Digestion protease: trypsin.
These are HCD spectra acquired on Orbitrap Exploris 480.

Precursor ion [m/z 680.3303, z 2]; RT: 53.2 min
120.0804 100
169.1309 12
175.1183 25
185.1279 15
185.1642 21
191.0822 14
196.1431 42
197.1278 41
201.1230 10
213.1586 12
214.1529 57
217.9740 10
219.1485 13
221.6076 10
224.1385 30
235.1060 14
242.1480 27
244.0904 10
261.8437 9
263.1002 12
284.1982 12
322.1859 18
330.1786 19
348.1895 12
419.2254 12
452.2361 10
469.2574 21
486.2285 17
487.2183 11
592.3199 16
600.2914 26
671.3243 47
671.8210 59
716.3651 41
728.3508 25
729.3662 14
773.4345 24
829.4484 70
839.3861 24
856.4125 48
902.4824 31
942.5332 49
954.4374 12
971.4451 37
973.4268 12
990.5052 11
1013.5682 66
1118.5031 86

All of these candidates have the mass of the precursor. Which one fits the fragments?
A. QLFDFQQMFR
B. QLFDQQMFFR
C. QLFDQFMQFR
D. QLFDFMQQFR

Candidate B.

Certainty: high
Assigned peaks: 175.1183: y(1), 322.1859: y(2), 469.2574: y(3), 600.2914: y(4), 728.3508: y(5), 856.4125: y(6), 971.4451: y(7), 486.2285: y(7) 2+, 1118.5031: y(8), 242.1480: b(2), 452.2361: y(3)-NH3, 839.3861: y(6)-NH3, 224.1385: b(2)-H2O, 487.2183: b(4)-NH3, 214.1529: a(2), 671.3243: prec-H2O 2+, 671.8210: prec-NH3 2+, 235.1060: int FD-CO, 244.0904: int DQ, 263.1002: int FD, 120.0804: immonium F